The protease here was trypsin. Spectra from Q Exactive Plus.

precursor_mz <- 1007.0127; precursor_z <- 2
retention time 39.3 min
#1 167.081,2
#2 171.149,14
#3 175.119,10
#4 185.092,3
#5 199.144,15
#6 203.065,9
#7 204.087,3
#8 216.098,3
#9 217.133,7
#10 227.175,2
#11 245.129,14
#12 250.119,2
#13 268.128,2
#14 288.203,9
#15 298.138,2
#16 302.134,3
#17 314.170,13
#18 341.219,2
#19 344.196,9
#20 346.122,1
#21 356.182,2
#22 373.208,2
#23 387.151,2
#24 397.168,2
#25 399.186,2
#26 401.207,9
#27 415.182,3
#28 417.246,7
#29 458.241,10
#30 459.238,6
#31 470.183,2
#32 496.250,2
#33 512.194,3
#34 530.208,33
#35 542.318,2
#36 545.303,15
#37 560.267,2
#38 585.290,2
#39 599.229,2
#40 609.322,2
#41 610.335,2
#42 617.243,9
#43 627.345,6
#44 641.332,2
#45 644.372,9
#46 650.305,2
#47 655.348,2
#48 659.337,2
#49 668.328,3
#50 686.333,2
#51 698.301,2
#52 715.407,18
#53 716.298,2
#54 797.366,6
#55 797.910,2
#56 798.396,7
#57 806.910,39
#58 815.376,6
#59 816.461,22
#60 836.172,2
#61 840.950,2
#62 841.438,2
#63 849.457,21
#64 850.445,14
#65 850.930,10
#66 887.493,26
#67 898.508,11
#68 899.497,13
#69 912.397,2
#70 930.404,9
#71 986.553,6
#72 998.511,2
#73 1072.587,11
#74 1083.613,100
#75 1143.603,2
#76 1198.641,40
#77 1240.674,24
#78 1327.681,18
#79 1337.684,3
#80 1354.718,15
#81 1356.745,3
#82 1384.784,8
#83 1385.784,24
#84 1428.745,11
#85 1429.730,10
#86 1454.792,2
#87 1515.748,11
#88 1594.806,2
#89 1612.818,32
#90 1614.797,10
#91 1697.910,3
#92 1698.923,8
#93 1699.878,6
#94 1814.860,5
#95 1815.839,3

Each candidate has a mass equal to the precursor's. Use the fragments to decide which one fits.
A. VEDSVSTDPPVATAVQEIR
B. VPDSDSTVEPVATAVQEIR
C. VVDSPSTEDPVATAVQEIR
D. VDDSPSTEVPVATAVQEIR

Candidate C.

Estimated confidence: 99%
Explained peaks: y10 1083.613, y11 1198.641, y15^2 806.910, int PSTED 530.208, y15 1612.818, y8 887.493, y7 816.461, y6 715.407, y12 1327.681, y4 545.303, b2 199.144, a2 171.149, b3 314.170, y14 1515.748, y13 1428.745, y1 175.119, b9 930.404, int DS 203.065, y2 288.203, b4 401.207, y5 644.372, y3 417.246, y15-NH3^2 798.396, y5-NH3 627.345, b8-H2O 797.366, y9 986.553, b8 815.376, y17 1814.860, int PSTE 415.182, b7-H2O 668.328, int SP 185.092, int VDS 302.134, b7 686.333, y15-H2O 1594.806, b9-H2O 912.397, a4 373.208, y12-H2O^2 655.348, int DSPS 387.151, y15-H2O^2 797.910, y10^2 542.318, b6 585.290, int VDSP 399.186, int SP-H2O 167.081, int TED 346.122